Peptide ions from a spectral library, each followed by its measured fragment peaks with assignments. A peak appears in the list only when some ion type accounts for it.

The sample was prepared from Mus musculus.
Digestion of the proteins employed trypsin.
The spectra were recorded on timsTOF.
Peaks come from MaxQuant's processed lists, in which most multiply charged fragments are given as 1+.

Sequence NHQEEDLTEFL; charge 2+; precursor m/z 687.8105
101.071;0.098 [imm. Q]
102.055;0.161 [imm. E]
110.071;0.095 [imm. H]
120.081;1.000 [imm. F]
132.102;0.105 [y1]
187.144;0.059 [int. LT-CO]
197.128;0.063 [int. LT-H2O]
201.123;0.060 [int. DL-CO]
213.086;0.036 [int. TE-H2O]
215.139;0.099 [int. LT]
229.118;0.037 [int. DL]
231.095;0.039 [int. TE]
252.108;0.080 [b2]
279.170;0.226 [y2]
380.166;0.031 [b3]
509.207;0.035 [b4]
638.249;0.039 [b5]
753.277;0.145 [b6]
866.362;0.085 [b7]
949.398;0.170 [b8-H2O]
967.408;0.035 [b8]
1078.434;0.064 [b9-H2O]
1096.446;0.077 [b9]
Probability correct: 0.99

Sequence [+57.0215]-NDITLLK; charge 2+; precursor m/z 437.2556
129.102;0.766 [y1-H2O]
130.086;0.585 [y1-NH3]
144.077;0.275 [a1]
147.113;0.934 [y1]
172.071;0.125 [b1]
242.186;0.080 [y2-H2O]
259.103;0.131 [a2]
260.197;0.609 [y2]
287.099;0.292 [b2]
310.212;0.159 [int. ITL-H2O]
328.223;0.051 [int. ITL]
373.280;0.199 [y3]
474.329;1.000 [y4]
587.416;0.166 [y5]
702.443;0.193 [y6]
Probability correct: 0.85

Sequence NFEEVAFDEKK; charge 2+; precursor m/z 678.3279
102.055;0.300 [imm. E]
120.081;0.688 [imm. F]
129.102;0.843 [y1-H2O]
130.086;0.233 [y1-NH3]
147.113;0.374 [y1]
234.124;1.000 [a2]
262.118;0.450 [b2]
275.208;0.175 [y2]
391.161;0.227 [b3]
404.250;0.114 [y3]
520.200;0.122 [b4]
666.348;0.172 [y5]
737.381;0.423 [y6]
836.453;0.265 [y7]
965.490;0.346 [y8]
1094.535;0.529 [y9]
Probability correct: 0.99